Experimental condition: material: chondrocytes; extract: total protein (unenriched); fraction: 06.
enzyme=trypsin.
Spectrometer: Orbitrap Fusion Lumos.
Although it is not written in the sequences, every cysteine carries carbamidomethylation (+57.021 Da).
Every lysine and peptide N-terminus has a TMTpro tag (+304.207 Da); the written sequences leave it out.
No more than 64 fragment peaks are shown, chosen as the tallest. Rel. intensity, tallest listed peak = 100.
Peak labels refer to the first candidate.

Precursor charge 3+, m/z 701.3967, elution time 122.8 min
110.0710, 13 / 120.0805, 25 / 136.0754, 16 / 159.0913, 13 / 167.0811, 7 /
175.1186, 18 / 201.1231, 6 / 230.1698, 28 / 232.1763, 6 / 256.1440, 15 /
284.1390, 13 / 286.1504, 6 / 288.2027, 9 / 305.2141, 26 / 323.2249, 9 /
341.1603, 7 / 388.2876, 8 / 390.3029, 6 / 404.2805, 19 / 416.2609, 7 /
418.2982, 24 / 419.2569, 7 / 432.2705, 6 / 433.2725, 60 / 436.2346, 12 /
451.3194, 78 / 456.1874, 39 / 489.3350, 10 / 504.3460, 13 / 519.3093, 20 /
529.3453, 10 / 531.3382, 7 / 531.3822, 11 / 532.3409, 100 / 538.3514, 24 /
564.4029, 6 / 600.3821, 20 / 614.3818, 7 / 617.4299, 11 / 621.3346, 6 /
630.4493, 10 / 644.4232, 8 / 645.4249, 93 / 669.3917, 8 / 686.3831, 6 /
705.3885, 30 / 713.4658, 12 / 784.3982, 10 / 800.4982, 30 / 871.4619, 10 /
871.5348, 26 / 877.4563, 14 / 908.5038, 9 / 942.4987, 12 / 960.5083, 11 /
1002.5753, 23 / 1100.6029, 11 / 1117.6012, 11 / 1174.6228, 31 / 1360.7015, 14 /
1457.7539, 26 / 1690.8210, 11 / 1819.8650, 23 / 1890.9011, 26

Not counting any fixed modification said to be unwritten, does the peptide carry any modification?
Negative.

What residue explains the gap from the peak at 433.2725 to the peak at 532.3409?
Peak-to-peak difference 99.0684; matches valine (V), residue mass 99.0684.

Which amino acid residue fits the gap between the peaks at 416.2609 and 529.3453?
Subtraction gives 113.0844, which matches the residue mass of leucine or isoleucine (L/I) (113.0841).

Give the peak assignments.
159.0913 → immonium W
175.1186 → y1
201.1231 → internal SL
256.1440 → internal PW-CO
284.1390 → internal PW
286.1504 → y2-NH3
305.2141 → intact tag
341.1603 → internal PWG
416.2609 → y3
433.2725 → b1
456.1874 → internal PWGD
504.3460 → a2
529.3453 → y4
532.3409 → b2
600.3821 → y5
617.4299 → a3
645.4249 → b3
713.4658 → y6
800.4982 → y7
871.5348 → y8
1002.5753 → y9
1100.6029 → b7
1117.6012 → y10
1174.6228 → y11
1360.7015 → y12
1457.7539 → y13

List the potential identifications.
QVIPWGDMASLALLQR (99%)